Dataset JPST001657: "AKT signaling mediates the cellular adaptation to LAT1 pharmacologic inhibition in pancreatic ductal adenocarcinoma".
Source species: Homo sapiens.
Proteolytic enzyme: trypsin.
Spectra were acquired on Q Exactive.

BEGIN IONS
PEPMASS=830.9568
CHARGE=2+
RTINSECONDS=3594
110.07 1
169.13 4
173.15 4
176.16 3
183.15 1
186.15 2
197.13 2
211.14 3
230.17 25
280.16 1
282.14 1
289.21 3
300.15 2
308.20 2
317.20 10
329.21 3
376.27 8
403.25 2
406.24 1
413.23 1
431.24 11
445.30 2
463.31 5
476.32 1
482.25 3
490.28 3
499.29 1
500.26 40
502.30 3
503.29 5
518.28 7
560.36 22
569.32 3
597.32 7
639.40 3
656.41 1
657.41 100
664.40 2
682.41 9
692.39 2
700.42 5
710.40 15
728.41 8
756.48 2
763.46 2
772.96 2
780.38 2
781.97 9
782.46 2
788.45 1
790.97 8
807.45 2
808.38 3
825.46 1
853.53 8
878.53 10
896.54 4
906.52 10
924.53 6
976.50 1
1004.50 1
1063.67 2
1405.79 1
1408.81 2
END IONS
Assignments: {"169.13": "int PV-CO", "183.15": "int PL-CO", "197.13": "int PV", "211.14": "int PL", "230.17": "intact tag", "282.14": "int PPS", "289.21": "a1", "308.20": "int PLP", "317.20": "b1", "376.27": "y1", "403.25": "a2", "413.23": "b2-H2O", "431.24": "b2", "445.30": "y2-H2O", "463.31": "y2", "500.26": "b3-H3PO4", "560.36": "y3", "597.32": "b4-H3PO4", "639.40": "y4-H2O", "657.41": "y4", "710.40": "b5-H3PO4", "756.48": "y5", "780.38": "a5", "781.97": "precursor-H3PO4²⁺", "807.45": "b6-H3PO4", "808.38": "b5", "853.53": "y6", "906.52": "b7-H3PO4", "976.50": "a7", "1004.50": "b7", "1063.67": "y8"}
Candidate: [+229.1629]-SNS[+79.9663]PLPVPPSK[+229.1629] (very high)
Formula: C66[13C]8H124N15[15N]2O23P; Monoisotopic mass: 1659.9003 Da; Precursor error: -0.7 ppm; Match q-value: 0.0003; Species: Homo sapiens; Precursor neutral mass: 1659.899 Da